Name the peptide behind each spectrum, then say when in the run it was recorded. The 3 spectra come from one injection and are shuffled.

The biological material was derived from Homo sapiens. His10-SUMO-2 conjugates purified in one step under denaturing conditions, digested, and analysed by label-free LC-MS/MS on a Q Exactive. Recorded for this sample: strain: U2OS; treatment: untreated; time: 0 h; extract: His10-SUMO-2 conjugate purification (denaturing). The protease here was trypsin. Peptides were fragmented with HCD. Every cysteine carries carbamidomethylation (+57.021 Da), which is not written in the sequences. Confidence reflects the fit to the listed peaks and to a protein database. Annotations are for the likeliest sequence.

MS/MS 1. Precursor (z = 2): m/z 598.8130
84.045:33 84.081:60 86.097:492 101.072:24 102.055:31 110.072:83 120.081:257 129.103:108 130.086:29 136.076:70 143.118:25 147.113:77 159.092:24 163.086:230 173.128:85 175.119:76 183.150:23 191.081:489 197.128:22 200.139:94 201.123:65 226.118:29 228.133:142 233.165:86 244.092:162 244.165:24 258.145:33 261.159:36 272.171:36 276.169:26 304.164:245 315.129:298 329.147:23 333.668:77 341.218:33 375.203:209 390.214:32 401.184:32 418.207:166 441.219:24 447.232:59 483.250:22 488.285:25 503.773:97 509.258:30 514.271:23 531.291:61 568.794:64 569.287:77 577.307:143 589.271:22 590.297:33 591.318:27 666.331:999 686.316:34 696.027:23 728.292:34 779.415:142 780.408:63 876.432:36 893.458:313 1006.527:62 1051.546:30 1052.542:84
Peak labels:
175.119 → y1
441.219 → y3
666.331 → y5
333.668 → y5(2+)
779.415 → y6
390.214 → y6(2+)
1006.527 → y8
503.773 → y8(2+)
191.081 → b1
304.164 → b2
418.207 → b3
531.291 → b4
893.458 → b7
447.232 → b7(2+)
401.184 → b3-17
514.271 → b4-17
876.432 → b7-17
163.086 → a1
276.169 → a2
590.297 → precursor-17(2+)
200.139 → internal-LN-28
226.118 → internal-PQ
228.133 → internal-LN
341.218 → internal-LNL
84.045 → immonium E-18
86.097 → immonium L/I
101.072 → immonium Q
102.055 → immonium E
110.072 → immonium H
120.081 → immonium F
Call: (carb)-FLNLPQHER
Chance of being right: 99%
Elution time: 70.2 minutes

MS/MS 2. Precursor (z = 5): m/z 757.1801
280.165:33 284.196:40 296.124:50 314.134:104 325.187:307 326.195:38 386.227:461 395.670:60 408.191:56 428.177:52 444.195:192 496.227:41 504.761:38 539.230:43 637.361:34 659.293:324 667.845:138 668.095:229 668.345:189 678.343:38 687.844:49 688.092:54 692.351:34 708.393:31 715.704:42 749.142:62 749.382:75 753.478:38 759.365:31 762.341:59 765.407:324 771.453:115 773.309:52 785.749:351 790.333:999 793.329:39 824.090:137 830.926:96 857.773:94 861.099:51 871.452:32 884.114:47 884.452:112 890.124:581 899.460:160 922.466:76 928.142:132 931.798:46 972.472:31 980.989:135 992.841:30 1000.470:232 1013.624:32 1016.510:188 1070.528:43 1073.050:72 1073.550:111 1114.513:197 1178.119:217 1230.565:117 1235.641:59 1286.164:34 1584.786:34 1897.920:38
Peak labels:
771.453 → y6
386.227 → y6(2+)
765.407 → y13(2+)
830.926 → y14(2+)
899.460 → y15(2+)
980.989 → y16(2+)
1016.510 → y17(2+)
1073.050 → y18(2+)
715.704 → y18(3+)
1178.119 → y20(2+)
785.749 → y20(3+)
1235.641 → y21(2+)
824.090 → y21(3+)
1286.164 → y22(2+)
857.773 → y22(3+)
890.124 → y23(3+)
928.142 → y24(3+)
496.227 → b4
659.293 → b5
790.333 → b6
395.670 → b6(2+)
444.195 → b7(2+)
1000.470 → b8
1114.513 → b9
972.472 → y16-17(2+)
773.309 → b6-17
762.341 → a6
296.124 → internal-PTD-18
314.134 → internal-PTD
325.187 → internal-PLN
408.191 → internal-PFY
428.177 → internal-NPTD
539.230 → internal-PFYM
1073.550 → y18(2+) isotope
Call: NHPFYMPLNPTDPLLAYHMPGLYNVDPTIRER
Chance of being right: 99%
Elution time: 108.7 minutes

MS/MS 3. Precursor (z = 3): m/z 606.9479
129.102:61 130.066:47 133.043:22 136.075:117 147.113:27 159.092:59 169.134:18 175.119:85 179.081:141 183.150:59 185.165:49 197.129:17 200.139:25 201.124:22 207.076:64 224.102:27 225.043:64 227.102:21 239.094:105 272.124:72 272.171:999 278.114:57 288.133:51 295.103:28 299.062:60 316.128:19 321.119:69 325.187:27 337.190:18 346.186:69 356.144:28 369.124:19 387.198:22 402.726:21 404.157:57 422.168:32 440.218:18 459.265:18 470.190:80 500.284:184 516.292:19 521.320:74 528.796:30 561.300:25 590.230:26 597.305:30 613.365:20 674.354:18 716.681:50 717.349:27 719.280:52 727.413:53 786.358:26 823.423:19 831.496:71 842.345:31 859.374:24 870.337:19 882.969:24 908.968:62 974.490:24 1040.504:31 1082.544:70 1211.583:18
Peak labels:
175.119 → y1
272.171 → y2
387.198 → y3
500.284 → y4
613.365 → y5
727.413 → y6
1082.544 → y9
1211.583 → y10
207.076 → b1
321.119 → b2
422.168 → b3
404.157 → b3-18
590.230 → b4-18
719.280 → b5-18
179.081 → a1
227.102 → internal-EP
288.133 → internal-TW
316.128 → internal-WE
356.144 → internal-EPE
470.190 → internal-PEEN
136.075 → immonium Y
159.092 → immonium W
Call: (carb)-YNTWEPEENILDPR
Chance of being right: 99%
Elution time: 103.1 minutes